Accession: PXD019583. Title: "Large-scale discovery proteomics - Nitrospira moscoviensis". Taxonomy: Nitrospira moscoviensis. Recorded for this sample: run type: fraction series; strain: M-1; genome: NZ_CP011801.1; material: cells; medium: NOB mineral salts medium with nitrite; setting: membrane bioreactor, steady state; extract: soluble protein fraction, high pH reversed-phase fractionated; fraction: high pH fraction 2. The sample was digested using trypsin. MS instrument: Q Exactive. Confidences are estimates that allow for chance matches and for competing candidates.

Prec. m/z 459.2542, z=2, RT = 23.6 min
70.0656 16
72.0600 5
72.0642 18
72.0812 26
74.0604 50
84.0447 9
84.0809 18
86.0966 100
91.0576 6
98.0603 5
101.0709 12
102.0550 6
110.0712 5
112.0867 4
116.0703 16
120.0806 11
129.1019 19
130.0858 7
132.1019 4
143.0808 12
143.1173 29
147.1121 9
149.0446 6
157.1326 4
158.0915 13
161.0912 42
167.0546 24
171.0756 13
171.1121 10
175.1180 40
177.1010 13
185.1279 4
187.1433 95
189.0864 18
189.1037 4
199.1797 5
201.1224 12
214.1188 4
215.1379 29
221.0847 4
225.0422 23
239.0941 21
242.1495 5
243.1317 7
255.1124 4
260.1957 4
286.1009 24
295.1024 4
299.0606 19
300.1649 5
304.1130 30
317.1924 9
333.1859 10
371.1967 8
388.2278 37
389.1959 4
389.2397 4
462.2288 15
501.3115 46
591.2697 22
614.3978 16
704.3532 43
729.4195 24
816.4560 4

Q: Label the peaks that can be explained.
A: {"175.12": "y(1)+ +R", "317.19": "y(3)+ +AA", "388.23": "y(4)+ +A", "501.31": "y(5)+ +I", "614.40": "y(6)+ +I", "729.42": "y(7)+ +D", "816.46": "y(8)+ +S", "189.09": "b(2)+ +TS", "304.11": "b(3)+ +D", "158.09": "y(1)-NH3+", "300.16": "y(3)-NH3+", "371.20": "y(4)-NH3+", "171.08": "b(2)-H2O+", "286.10": "b(3)-H2O+", "74.06": "a(1)+", "161.09": "a(2)+", "143.08": "int. AA", "157.13": "int. IA-CO", "185.13": "int. IA", "214.12": "int. AAA", "86.10": "imm(L/I)", "112.09": "imm(R-NH3)"}

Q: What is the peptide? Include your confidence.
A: TSDIIAAAR
Probability correct: 0.99

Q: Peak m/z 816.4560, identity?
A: m/z 816.4560: y(8)+, the last 8 residues (SDIIAAAR), charge 1+.

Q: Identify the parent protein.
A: 2-oxoisovalerate dehydrogenase, beta subunit (bkdAB, A0A0K2G6B2), residues 318 to 326.